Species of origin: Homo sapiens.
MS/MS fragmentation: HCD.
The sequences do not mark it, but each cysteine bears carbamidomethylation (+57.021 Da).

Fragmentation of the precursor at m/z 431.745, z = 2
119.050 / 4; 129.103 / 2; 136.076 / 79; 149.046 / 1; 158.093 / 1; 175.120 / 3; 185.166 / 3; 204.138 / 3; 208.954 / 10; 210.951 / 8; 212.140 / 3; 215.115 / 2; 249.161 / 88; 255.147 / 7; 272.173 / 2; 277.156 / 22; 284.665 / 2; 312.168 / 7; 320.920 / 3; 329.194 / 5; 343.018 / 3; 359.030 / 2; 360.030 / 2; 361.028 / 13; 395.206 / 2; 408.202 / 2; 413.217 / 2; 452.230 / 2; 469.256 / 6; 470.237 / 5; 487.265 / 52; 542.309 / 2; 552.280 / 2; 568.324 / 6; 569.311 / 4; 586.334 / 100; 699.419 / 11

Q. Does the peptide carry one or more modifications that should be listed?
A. No, none.

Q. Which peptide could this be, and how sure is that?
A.
1. YLVGTGPR [99%]

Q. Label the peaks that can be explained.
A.
y6+ 586.334
a2+ 249.161
imm(Y) 136.076
y5+ 487.265
b2+ 277.156
y7+ 699.419
y3-NH3+ 312.168
y2-NH3+ 255.147
y5-H2O+ 469.256
y6-H2O+ 568.324
y3+ 329.194
y5-NH3+ 470.237
y6-NH3+ 569.311
y1+ 175.120
y6-H2O++ 284.665
y4-NH3+ 413.217
y2+ 272.173
y1-NH3+ 158.093

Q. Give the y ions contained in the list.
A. y1, y2, y3, y5, y6 and y7.